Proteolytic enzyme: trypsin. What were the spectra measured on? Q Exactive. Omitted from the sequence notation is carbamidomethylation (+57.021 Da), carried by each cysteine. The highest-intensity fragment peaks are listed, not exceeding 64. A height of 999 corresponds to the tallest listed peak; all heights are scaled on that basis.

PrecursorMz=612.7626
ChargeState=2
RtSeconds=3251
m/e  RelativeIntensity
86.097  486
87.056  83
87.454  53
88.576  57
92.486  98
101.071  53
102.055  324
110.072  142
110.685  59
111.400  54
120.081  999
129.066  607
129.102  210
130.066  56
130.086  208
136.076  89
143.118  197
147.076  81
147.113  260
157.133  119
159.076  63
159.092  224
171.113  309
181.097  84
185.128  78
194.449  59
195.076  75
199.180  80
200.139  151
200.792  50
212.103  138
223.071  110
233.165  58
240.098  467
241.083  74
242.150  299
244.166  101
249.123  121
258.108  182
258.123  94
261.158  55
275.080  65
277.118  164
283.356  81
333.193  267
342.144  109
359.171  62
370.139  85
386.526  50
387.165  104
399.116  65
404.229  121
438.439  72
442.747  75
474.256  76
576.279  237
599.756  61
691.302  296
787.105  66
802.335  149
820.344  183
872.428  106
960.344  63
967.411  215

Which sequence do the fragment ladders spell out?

At charge 2+, a precursor m/z of 612.7626 gives a neutral mass of 1223.511 Da.

Series: y; read from: C-terminus; start: water plus a proton (19.018):
y1 147.113: +128.095 = K
y2 333.193: +186.080 = W
y3 404.229: +71.036 = A
y5 576.279: +172.050 = a gap consistent with D + G
y6 691.302: +115.023 = D
y7 820.344: +129.042 = E
y8 967.411: +147.067 = F
Last y -> MH+ (whole peptide): 257.11 = a gap consistent with A + W, or E + Q

These singly charged ions give only part of the sequence: <gap 257.11>FED<gap 172.050>AWK.

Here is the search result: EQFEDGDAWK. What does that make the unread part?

257.11 = EQ (calculated 257.101)
172.050 = GD (calculated 172.048)
Peptide mass: 1223.509 Da (calculated).

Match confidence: high
Fragment matches: y1 at 147.113, y2 at 333.193, y3 at 404.229, y5 at 576.279, y6 at 691.302, y7 at 820.344, y8 at 967.411, b2 at 258.108, y1-H2O at 129.102, y1-NH3 at 130.086, y7-H2O at 802.335, b2-H2O at 240.098, b2-NH3 at 241.083, b3-H2O at 387.165, a1 at 102.055, internal FE-CO at 249.123, internal AW at 258.123, internal FE at 277.118, imm(Q) at 101.071, imm(F) at 120.081, imm(W) at 159.092